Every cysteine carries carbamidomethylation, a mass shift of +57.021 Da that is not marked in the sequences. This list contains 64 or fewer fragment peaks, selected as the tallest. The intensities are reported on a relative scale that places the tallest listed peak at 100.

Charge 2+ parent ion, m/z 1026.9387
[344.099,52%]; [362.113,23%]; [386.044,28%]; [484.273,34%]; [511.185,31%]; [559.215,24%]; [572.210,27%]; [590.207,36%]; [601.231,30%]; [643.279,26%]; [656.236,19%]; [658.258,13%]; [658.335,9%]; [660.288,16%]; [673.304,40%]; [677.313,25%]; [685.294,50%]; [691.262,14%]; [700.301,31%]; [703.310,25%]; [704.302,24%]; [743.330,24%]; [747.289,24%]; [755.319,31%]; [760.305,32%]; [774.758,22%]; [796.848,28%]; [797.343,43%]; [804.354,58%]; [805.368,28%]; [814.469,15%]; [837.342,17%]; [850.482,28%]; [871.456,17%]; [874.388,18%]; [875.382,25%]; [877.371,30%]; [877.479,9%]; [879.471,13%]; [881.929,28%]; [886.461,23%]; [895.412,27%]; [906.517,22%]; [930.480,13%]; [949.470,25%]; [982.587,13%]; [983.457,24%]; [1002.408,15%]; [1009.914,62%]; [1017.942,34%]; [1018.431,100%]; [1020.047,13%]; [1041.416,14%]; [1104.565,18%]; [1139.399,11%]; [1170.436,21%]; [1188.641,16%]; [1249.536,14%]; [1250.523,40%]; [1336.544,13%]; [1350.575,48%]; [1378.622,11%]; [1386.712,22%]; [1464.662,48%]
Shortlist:
1. NCSVELTPDYSMESHQR, 90%
Modified residues: only the fixed ones
Molecular formula: C83H129N25O32S2
Mass error: -2.4 ppm
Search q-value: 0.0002
Taxon: Homo sapiens
Order taken from the database: N1-S3, E5-L6, P8-Y10, S11-R17
Ions assigned: b3-H2O = 344.10 | b3 = 362.11 | int. YSME = 511.19 | b5-H2O = 572.21 | b6-H2O = 685.29 | b6 = 703.31 | y13^2+ = 796.85 | y13^2+ 13C = 797.34 | b7 = 804.35 | y7 = 874.39 | parent-H2O^2+ = 1017.94 | parent-NH3^2+ = 1018.43 | y10 = 1249.54 | y11 = 1350.58

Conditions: The sample was sourced from Homo sapiens. The digesting enzyme was trypsin. Measured on autoflex.